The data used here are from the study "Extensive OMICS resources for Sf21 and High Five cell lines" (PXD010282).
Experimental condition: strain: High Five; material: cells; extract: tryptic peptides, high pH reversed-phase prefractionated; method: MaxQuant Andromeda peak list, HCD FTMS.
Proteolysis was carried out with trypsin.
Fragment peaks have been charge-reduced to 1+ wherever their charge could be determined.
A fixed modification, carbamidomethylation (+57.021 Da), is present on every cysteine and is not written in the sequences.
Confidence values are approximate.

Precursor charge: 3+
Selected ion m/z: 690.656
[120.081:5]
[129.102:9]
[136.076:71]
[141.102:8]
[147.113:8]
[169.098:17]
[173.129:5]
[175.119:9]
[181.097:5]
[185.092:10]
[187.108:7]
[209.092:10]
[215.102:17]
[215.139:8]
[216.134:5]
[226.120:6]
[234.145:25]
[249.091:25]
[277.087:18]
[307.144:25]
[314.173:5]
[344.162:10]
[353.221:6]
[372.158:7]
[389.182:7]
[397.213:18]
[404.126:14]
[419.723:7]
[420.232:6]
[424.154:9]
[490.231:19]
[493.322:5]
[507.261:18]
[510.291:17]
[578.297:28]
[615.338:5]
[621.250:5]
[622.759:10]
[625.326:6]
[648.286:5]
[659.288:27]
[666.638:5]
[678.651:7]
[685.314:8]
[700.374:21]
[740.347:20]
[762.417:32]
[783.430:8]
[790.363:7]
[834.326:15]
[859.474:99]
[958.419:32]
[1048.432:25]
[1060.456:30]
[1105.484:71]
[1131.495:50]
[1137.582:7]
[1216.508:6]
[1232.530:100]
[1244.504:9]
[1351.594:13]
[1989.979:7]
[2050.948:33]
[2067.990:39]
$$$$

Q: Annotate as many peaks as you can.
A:
mz,ion
147.11,y1
307.14,y2
420.23,y3
507.26,y4
578.30,y5
762.42,y7
859.47,y8
1137.58,y10
215.14,b2
834.33,b7
1048.43,b9
129.10,y1-H2O
490.23,y4-NH3
353.22,PAIA internal
404.13,CQD internal
136.08,immonium Y

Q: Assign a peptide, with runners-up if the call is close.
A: {"ITSECQDVDYPAIASICK": 0.99}

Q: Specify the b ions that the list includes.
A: b2, b7 and b9.

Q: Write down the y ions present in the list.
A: y1, y2, y3, y4, y5, y7, y8 and y10.